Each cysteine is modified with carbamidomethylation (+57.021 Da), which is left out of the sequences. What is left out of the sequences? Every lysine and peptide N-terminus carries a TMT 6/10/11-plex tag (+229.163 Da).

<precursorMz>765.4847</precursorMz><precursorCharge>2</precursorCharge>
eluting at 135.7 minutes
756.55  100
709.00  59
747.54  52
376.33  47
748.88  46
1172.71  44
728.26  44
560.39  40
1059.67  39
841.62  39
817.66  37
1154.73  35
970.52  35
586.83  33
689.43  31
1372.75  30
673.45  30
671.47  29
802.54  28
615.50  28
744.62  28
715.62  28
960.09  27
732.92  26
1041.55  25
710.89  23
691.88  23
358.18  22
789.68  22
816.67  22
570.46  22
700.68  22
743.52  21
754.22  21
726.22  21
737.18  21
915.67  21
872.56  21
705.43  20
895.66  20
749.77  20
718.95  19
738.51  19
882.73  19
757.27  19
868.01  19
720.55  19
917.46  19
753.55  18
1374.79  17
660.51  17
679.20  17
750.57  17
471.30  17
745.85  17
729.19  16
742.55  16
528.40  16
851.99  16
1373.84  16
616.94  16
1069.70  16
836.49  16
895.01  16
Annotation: y1 at 376.33 | y3 at 560.39 | y4 at 689.43 | y5 at 802.54 | y6 at 915.67 | y8 at 1059.67 | y9 at 1172.71 | y9^2 at 586.83 | b1 at 358.18 | b2 at 471.30 | b3 at 528.40 | b4 at 615.50 | b6 at 841.62 | b7 at 970.52 | b8 at 1041.55 | b9 at 1154.73 | y4-H2O at 671.47 | precursor-H2O^2 at 756.55
Likeliest peptide: QLGSLIEALK
Confidence in the match: 0.99
Mods: only the fixed ones
Calculated mass: 1528.9594 Da
Bond coverage: 9 of 9
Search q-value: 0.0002
From protein: E3 ubiquitin-protein ligase TRIM38 (TRIM38, O00635)
Protein positions: 76-85
Order not shown by the fragments: none

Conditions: Sample from Homo sapiens. enzyme=trypsin. Fragment spectra were generated by CID and measured on Orbitrap Fusion Lumos. Fragments were measured at unit resolution, so match them within 0.5 m/z.